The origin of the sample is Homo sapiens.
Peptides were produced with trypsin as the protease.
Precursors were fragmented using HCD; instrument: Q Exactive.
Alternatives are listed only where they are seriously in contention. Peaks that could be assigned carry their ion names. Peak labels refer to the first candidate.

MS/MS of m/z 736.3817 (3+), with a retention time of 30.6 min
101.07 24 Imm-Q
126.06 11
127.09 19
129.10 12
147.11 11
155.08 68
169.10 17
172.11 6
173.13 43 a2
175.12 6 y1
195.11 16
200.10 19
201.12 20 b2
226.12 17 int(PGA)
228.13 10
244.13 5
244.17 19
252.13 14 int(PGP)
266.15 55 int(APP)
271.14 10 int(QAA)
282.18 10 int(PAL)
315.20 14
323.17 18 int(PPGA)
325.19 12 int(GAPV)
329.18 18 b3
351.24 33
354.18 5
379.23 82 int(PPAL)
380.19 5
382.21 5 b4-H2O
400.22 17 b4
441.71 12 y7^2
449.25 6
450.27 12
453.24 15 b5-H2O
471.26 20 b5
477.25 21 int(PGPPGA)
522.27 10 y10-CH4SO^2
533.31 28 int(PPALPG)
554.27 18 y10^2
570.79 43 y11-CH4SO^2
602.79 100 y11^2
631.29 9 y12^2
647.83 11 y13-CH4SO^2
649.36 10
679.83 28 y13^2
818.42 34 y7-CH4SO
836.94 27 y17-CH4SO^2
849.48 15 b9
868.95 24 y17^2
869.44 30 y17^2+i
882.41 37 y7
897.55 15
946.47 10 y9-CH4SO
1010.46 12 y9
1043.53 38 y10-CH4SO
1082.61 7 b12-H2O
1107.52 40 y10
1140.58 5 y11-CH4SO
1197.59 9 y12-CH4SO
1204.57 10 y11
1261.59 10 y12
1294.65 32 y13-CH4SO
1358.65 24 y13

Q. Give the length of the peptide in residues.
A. The peptide is 22 residues long.

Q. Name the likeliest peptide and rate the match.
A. TVQAAPPALPGPPGAPVNM(ox)YSR, high, 99%

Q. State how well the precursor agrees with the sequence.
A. Taking 736.3808 as the calculated m/z, the error equals +1.3 ppm.

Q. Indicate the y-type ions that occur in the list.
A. y1, y7, y9, y10, y11, y12, y13 and y17.

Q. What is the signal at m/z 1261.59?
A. The peak at m/z 1261.59 is the ion y12, which here means the last 12 residues (GPPGAPVNMYSR), charge 1+.